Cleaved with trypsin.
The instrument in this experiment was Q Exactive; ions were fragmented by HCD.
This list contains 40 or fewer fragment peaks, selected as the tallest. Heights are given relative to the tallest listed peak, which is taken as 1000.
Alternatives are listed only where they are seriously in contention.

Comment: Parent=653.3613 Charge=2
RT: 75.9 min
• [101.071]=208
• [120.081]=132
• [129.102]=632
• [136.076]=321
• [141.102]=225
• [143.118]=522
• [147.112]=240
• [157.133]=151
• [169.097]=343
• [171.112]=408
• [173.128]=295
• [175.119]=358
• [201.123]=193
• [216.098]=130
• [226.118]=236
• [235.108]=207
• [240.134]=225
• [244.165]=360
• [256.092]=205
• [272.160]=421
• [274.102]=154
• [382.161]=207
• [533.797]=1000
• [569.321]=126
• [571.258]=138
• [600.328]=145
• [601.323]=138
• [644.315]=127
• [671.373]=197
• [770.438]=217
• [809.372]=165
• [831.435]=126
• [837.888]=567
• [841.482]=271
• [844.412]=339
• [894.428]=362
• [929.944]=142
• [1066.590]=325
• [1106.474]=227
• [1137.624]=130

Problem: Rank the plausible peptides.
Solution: APAPQAVTSAPAPK [confident]

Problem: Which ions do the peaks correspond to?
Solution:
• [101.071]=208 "Imm-Q"
• [120.081]=132 "n/a"
• [129.102]=632 "y1-H2O"
• [136.076]=321 "n/a"
• [141.102]=225 "a2"
• [143.118]=522 "n/a"
• [147.112]=240 "y1"
• [157.133]=151 "n/a"
• [169.097]=343 "b2"
• [171.112]=408 "n/a"
• [173.128]=295 "n/a"
• [175.119]=358 "n/a"
• [201.123]=193 "n/a"
• [216.098]=130 "n/a"
• [226.118]=236 "n/a"
• [235.108]=207 "n/a"
• [240.134]=225 "b3"
• [244.165]=360 "y2"
• [256.092]=205 "n/a"
• [272.160]=421 "int AVT"
• [274.102]=154 "n/a"
• [382.161]=207 "n/a"
• [533.797]=1000 "y11^2"
• [569.321]=126 "y12^2"
• [571.258]=138 "n/a"
• [600.328]=145 "n/a"
• [601.323]=138 "n/a"
• [644.315]=127 "n/a"
• [671.373]=197 "y7"
• [770.438]=217 "y8"
• [809.372]=165 "n/a"
• [831.435]=126 "n/a"
• [837.888]=567 "n/a"
• [841.482]=271 "y9"
• [844.412]=339 "n/a"
• [894.428]=362 "n/a"
• [929.944]=142 "n/a"
• [1066.590]=325 "y11"
• [1106.474]=227 "n/a"
• [1137.624]=130 "y12"

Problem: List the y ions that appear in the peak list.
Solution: y1, y2, y7, y8, y9, y11 and y12.

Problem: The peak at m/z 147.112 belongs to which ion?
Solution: m/z 147.112 is y1: the last residue (K), charge 1+.

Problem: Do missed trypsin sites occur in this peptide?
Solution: None present.